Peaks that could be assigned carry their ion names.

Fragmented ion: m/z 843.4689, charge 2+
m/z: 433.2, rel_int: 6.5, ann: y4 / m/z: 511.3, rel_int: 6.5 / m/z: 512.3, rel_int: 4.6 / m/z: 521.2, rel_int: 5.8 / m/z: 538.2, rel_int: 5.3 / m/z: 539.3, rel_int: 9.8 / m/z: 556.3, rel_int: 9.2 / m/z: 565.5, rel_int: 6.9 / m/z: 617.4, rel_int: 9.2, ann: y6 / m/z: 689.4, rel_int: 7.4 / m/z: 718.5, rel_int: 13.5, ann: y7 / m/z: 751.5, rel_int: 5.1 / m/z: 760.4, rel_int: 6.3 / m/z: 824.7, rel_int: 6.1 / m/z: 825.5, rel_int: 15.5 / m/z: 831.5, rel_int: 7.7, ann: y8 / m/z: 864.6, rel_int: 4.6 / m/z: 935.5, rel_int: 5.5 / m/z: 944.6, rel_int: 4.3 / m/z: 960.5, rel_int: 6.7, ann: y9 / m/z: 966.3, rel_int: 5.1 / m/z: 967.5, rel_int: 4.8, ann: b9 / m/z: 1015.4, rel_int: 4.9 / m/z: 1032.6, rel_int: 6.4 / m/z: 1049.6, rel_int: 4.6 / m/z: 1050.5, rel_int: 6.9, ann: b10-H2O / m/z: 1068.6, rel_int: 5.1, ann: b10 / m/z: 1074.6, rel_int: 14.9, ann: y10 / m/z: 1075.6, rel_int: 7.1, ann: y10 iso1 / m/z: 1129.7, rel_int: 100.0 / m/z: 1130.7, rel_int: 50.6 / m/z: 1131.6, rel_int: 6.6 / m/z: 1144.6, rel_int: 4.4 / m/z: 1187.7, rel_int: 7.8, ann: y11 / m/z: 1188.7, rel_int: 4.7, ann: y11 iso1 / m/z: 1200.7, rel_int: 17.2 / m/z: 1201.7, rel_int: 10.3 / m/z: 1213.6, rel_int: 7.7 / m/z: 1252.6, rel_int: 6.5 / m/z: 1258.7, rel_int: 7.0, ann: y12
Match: IVDVAINEITAITGQK picked at isotope +1
Probability: 75%
Measured neutral mass: 1684.923 Da (M+1 peak)

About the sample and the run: Proteins were digested with trypsin. Spectra were acquired by CID fragmentation; the instrument was LTQ Orbitrap Velos. Fragment tolerance: 0.5 m/z.